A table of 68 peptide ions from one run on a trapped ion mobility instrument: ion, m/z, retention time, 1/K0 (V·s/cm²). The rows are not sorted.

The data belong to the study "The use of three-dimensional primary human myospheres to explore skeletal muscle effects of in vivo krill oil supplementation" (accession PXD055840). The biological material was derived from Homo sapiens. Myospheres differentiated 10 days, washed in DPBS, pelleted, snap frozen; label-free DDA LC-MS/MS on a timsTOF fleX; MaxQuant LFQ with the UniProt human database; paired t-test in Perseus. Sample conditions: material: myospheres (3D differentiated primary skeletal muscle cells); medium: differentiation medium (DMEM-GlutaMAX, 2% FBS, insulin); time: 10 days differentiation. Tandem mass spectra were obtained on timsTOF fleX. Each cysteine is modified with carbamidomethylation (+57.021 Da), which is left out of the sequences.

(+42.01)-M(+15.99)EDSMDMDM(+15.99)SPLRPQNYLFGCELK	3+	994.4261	37.4	1.024
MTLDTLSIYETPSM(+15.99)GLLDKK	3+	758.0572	33.4	0.970
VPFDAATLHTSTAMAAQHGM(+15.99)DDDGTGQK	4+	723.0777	21.7	0.933
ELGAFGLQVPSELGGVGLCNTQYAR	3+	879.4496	39.2	1.123
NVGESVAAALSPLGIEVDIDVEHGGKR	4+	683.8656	37.0	0.923
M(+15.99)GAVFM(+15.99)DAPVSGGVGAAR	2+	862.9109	22.7	1.053
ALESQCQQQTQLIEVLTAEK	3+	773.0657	35.1	0.959
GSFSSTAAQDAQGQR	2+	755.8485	11.5	0.960
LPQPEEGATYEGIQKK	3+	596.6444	15.9	0.858
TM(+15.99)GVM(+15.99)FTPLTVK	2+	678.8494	27.7	0.926
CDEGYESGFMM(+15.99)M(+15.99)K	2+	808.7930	20.7	0.989
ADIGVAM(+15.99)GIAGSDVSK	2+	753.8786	21.2	0.990
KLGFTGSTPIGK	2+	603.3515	17.7	0.899
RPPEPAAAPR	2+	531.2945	7.0	0.861
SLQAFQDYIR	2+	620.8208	30.6	0.912
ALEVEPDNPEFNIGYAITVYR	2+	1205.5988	39.2	1.258
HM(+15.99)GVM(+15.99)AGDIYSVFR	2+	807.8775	28.1	1.019
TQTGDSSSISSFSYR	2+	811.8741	20.7	1.001
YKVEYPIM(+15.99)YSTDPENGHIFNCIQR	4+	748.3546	28.8	0.925
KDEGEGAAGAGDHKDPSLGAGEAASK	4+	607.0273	9.7	0.872
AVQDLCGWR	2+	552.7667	21.9	0.863
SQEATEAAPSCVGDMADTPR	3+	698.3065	19.5	0.880
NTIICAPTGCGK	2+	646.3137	16.2	0.895
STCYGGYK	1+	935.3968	8.7	1.274
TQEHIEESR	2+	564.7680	5.3	0.855
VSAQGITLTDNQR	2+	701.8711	18.4	0.949
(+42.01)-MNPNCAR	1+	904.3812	12.2	1.270
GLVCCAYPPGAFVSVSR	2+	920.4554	31.3	1.103
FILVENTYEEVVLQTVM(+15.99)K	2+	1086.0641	41.3	1.211
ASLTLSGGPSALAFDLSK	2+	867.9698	36.1	1.105
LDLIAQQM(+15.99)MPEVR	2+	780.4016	29.4	1.005
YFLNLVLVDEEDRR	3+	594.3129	35.0	0.862
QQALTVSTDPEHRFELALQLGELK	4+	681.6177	34.9	0.925
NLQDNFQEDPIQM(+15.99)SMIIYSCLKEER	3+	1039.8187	40.8	1.014
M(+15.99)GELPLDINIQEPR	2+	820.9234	33.0	1.045
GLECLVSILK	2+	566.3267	37.4	0.877
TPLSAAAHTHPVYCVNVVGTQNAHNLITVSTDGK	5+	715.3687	28.2	0.944
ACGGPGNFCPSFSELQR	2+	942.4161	29.0	1.112
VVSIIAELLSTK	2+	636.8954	42.0	0.947
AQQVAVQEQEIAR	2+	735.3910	15.4	0.934
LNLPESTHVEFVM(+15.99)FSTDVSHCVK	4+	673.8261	32.6	0.928
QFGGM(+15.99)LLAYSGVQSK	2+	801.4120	29.6	1.027
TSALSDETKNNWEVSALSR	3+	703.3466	25.0	0.861
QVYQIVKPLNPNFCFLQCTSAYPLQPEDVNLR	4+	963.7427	38.4	1.057
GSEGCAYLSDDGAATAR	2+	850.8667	16.6	1.022
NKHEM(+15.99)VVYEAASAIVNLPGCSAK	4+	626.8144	29.3	0.906
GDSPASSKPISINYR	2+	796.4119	16.5	0.995
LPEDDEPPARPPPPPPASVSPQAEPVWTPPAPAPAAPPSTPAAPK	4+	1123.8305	31.2	1.193
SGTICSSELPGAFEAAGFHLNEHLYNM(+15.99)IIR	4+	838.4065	36.5	1.018
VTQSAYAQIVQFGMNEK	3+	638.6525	33.1	0.897
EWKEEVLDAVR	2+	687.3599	25.8	0.936
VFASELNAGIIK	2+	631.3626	29.2	0.918
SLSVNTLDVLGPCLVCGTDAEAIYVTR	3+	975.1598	41.3	1.091
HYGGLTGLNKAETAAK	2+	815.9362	12.8	1.132
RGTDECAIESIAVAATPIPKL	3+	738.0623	35.5	1.005
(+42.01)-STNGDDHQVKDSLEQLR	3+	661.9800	21.2	0.870
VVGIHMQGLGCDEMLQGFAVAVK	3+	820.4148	36.1	0.942
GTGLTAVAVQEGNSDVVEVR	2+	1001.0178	27.0	1.174
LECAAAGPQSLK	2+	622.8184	14.2	0.884
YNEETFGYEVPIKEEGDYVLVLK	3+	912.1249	35.2	1.010
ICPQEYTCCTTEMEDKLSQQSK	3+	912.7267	25.5	1.022
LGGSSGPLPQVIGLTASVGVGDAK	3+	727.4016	37.4	1.003
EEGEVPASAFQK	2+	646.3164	17.3	0.908
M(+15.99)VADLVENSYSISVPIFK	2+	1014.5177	38.0	1.169
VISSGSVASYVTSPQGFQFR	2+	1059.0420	33.3	1.174
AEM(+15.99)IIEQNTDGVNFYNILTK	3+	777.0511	37.0	0.880
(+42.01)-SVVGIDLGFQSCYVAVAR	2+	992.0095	42.0	1.233
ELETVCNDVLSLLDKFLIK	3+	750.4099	42.1	0.961